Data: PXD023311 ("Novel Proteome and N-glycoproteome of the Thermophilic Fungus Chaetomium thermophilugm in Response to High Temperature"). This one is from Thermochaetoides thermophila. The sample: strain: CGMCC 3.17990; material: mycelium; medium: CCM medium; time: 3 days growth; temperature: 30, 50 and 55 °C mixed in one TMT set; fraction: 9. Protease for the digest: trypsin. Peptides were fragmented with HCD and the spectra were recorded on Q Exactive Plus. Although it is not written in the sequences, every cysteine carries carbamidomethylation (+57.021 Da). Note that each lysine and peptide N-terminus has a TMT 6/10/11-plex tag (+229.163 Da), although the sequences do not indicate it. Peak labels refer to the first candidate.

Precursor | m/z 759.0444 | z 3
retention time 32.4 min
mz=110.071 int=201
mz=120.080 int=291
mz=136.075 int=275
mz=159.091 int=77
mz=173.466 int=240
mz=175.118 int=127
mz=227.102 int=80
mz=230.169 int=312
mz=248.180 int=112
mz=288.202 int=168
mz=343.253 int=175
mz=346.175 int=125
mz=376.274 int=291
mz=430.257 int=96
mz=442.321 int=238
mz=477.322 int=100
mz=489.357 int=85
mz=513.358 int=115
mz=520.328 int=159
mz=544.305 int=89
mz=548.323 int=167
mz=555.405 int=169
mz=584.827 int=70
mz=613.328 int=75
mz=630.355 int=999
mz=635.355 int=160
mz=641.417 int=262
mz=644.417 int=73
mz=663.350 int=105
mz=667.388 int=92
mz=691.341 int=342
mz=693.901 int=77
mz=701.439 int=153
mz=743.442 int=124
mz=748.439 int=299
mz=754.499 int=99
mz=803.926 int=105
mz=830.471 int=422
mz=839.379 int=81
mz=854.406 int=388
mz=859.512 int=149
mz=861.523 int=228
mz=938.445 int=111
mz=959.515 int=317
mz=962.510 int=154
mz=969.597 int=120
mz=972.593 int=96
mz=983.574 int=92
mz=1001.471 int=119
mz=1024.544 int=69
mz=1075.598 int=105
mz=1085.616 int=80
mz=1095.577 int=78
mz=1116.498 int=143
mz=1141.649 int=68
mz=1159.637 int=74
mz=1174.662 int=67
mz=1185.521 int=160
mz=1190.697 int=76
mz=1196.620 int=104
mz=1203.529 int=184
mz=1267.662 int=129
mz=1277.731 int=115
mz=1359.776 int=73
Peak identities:
175.118: y1 +R
630.355: y6
743.442: y7 +L
830.471: y8 +S
959.515: y9 +E
1159.637: y11 +SL
544.305: b2 +QW
691.341: b3 +M(ox)
854.406: b4 +Y
1001.471: b5 +F
1116.498: b6 +D
1203.529: b7 +S
613.328: y6-17
1185.521: b7-18
663.350: a3
120.080: immonium F
136.075: immonium Y
159.091: immonium W
230.169: cleaved tag
Best match: QWM(ox)YFDSLESLPTSVAR [0.99]
Modifications: oxidation on M3 | Molecular formula: C100[13C]4H156N23[15N]O31S | Monoisotopic mass: 2274.1194 Da | Precursor error: -3.5 ppm | Backbone bonds with an ion: 11 of 16 | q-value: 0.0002 | Organism: Chaetomium thermophilum | Observed mass: 2274.111 Da | Residues whose order the peaks leave open: Q1-W2, P12-A16